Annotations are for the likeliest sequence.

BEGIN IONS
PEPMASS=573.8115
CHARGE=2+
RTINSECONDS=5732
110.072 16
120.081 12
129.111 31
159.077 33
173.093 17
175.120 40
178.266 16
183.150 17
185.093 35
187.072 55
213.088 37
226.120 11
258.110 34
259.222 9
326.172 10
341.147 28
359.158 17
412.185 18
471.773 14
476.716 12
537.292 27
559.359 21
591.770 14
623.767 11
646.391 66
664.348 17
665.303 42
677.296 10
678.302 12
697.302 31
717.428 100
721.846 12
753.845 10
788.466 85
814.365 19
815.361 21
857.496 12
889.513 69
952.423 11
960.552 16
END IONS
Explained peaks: 175.120 = y1 +R, 559.359 = y5, 646.391 = y6 +S, 717.428 = y7 +A, 788.466 = y8 +A, 889.513 = y9 +T, 960.552 = y10 +A, 187.072 = b2 +DA, 258.110 = b3 +A, 359.158 = b4 +T, 471.773 = y10-H2O^2, 341.147 = b4-H2O, 412.185 = b5-H2O, 159.077 = a2, 173.093 = int(AT)
Plausible peptides:
#1 DAATAASSALLR | near certain
Mods: none; Chemical formula: C47H83N15O18; Calculated mass: 1145.6041 Da; Error: +3.8 ppm; Share of listed intensity explained: 57%; Species: Rhizobium etli; Measured neutral mass: 1145.608 Da; Order not shown by the fragments: D1-A2, S8-L11

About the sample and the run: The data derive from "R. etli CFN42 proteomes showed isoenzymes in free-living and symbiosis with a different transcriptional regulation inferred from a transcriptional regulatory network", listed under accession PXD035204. Sample organism: Rhizobium etli CFN 42. Conditions of this sample: strain: CFN42; material: bacteroids from root nodules; setting: symbiosis with Phaseolus vulgaris; time: 18 days post-inoculation. The digest was prepared with trypsin. Fragmentation was carried out by HCD, with LTQ as the instrument.